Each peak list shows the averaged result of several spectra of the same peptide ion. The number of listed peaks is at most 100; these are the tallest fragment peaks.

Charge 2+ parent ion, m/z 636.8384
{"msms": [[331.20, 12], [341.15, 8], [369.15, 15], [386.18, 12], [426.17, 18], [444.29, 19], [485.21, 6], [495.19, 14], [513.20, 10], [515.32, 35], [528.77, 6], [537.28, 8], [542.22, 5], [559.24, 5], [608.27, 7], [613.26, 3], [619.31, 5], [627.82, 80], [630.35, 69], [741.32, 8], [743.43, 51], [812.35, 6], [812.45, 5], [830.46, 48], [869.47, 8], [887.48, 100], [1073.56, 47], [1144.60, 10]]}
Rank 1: QAWGSLDALVGR
Confidence in the match: 99%
Cleavages seen: 9 of 11
Matched peaks: 331.20: y(3), 369.15: b(3)-NH3, 386.18: b(3), 426.17: b(4)-NH3, 444.29: y(4), 513.20: b(5)-NH3, 515.32: y(5), 528.77: y(10)-NH3++, 537.28: y(10)++, 627.82: prec-H2O++, 630.35: y(6), 741.32: b(7)-NH3, 743.43: y(7), 812.35: b(8)-NH3, 812.45: y(8)-H2O, 830.46: y(8), 869.47: y(9)-H2O, 887.48: y(9), 1073.56: y(10), 1144.60: y(11)

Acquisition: Sample species: Zea mays. The spectra were recorded with CID fragmentation.